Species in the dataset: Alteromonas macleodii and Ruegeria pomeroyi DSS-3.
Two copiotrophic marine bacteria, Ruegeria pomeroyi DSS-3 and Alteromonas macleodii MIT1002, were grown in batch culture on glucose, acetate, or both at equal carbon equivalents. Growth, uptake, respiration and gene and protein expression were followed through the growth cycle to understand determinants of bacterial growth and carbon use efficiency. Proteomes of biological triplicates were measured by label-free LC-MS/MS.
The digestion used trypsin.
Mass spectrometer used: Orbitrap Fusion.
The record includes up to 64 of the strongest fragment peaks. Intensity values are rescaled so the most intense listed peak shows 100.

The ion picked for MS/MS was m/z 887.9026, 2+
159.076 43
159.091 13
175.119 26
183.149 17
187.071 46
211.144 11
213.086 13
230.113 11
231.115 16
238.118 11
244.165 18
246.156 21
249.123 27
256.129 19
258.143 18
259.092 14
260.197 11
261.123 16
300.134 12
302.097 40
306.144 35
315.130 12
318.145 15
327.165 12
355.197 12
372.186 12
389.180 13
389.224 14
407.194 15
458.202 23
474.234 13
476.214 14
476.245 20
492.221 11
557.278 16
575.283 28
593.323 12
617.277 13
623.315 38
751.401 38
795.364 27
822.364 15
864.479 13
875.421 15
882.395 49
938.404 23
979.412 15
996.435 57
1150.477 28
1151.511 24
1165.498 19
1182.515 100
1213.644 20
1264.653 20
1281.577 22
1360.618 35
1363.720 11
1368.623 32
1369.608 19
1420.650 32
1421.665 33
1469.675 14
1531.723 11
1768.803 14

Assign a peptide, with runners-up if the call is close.
  SAFTSVWNSGDFSNQK (99%)

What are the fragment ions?
1182.515 [y10] | 996.435 [y9] | 882.395 [y8] | 159.076 [b2] | 623.315 [y5] | 306.144 [b3] | 1368.623 [y12] | 575.283 [b6-H2O] | 249.123 [int(FT)] | 795.364 [y7] | 1281.577 [y11] | 476.245 [y4] | 1165.498 [y10-NH3] | 258.143 [y2-NH3] | 231.115 [int(FT-H2O)] | 407.194 [b4] | 979.412 [y9-NH3] | 476.214 [b5-H2O] | 1469.675 [y13] | 474.234 [int(TSVW)] | 159.091 [W immonium] | 389.180 [b4-H2O] | 372.186 [y3-NH3]

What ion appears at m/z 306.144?
The peak at m/z 306.144 is assigned to b3, which represents the first 3 residues (SAF), charge 1+.

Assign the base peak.
m/z 1182.515 corresponds to y10, i.e. the last 10 residues (WNSGDFSNQK), charge 1+.